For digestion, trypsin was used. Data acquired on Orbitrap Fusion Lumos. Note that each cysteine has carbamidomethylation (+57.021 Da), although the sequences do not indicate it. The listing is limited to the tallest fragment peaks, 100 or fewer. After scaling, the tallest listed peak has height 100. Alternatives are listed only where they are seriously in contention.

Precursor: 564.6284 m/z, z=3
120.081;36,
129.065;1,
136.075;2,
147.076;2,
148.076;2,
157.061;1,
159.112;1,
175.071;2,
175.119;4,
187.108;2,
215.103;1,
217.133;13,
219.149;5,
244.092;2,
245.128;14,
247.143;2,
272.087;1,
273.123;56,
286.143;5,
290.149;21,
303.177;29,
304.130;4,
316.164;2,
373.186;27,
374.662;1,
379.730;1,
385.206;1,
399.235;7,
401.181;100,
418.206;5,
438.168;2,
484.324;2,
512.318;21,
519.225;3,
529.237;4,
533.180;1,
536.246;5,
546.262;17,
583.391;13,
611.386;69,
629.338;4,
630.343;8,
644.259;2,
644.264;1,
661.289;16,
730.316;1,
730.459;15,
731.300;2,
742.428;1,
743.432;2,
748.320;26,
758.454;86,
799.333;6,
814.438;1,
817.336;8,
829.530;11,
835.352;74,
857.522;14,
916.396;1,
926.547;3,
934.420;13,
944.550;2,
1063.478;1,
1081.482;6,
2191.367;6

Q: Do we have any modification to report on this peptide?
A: Negative.

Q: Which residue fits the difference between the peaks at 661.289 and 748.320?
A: For a gap of 87.031, the match is serine (S), with residue mass 87.032.

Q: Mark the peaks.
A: 175.119 y1 | 303.177 y2 | 418.206 y3 | 546.262 y4 | 661.289 y5 | 748.320 y6 | 374.662 y6++ | 835.352 y7 | 934.420 y8 | 1081.482 y9 | 399.235 b3 | 512.318 b4 | 611.386 b5 | 758.454 b6 | 379.730 b6++ | 857.522 b7 | 944.550 b8 | 401.181 y3-NH3 | 529.237 y4-NH3 | 644.264 y5-NH3 | 730.316 y6-H2O | 731.300 y6-NH3 | 817.336 y7-H2O | 1063.478 y9-H2O | 926.547 b8-H2O | 484.324 a4 | 583.391 a5 | 730.459 a6 | 829.530 a7 | 147.076 internal-SS-CO | 157.061 internal-SS-H2O | 159.112 internal-VS-CO | 175.071 internal-SS | 187.108 internal-VS | 219.149 internal-VF-CO | 244.092 internal-DQ | 247.143 internal-VF | 120.081 immonium F

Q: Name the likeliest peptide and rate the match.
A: RLEIVFVSSDQDQR, very high

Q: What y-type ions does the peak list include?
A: y1, y2, y3, y4, y5, y6, y7, y8 and y9.

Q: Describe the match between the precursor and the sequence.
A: Theory gives m/z 564.6286; the error is then -0.3 ppm.

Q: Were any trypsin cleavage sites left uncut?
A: Missed cleavage count: 1; located after R1.

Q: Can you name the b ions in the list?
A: b3, b4, b5, b6, b7 and b8.